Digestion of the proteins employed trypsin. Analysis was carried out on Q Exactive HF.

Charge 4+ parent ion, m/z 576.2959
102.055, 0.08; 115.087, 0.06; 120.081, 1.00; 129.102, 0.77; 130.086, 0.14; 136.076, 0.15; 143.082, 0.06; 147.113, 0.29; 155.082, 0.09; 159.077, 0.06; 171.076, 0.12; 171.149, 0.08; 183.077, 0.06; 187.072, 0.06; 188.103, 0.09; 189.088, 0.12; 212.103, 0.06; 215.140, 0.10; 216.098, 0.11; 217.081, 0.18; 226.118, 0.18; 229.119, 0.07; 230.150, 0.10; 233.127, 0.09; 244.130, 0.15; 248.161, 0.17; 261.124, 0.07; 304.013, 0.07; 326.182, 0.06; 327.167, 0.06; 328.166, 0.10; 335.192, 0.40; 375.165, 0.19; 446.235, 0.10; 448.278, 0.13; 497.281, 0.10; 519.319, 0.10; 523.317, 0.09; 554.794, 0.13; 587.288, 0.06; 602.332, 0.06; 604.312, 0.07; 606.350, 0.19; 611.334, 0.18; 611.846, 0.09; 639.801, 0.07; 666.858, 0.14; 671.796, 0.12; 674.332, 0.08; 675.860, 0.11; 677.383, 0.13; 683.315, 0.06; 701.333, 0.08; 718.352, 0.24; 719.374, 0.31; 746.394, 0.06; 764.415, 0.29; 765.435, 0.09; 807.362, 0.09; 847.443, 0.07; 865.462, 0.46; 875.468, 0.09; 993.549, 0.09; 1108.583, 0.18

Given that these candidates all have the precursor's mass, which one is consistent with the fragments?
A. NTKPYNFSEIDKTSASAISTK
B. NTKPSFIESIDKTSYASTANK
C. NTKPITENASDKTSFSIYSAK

A = NTKPYNFSEIDKTSASAISTK.

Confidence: 99%
Peak assignments: 120.081 -> imm(F), 129.102 -> y1-H2O, 865.462 -> y9, 335.192 -> y3, 719.374 -> y14++, 764.415 -> y8, 147.113 -> y1, 718.352 -> b6, 606.350 -> y6, 375.165 -> int(PYN), 217.081 -> int(SE), 611.334 -> y12++, 1108.583 -> y11, 248.161 -> y2, 244.130 -> int(DK), 136.076 -> imm(Y), 130.086 -> y1-NH3, 666.858 -> y13-H2O++, 448.278 -> y4, 677.383 -> y7, 554.794 -> y11++, 189.088 -> int(TS), 171.076 -> int(TS-H2O), 216.098 -> b2, 675.860 -> y13++, 230.150 -> y2-H2O, 519.319 -> y5, 497.281 -> y10++, 188.103 -> a2, 233.127 -> int(PY-CO), 993.549 -> y10, 701.333 -> b6-NH3, 102.055 -> imm(E), 261.124 -> int(PY), 604.312 -> b5, 229.119 -> int(ID), 847.443 -> y9-H2O, 602.332 -> y12-H2O++, 159.077 -> int(SA), 327.167 -> b3-NH3, 746.394 -> y8-H2O, 587.288 -> b5-NH3, 326.182 -> b3-H2O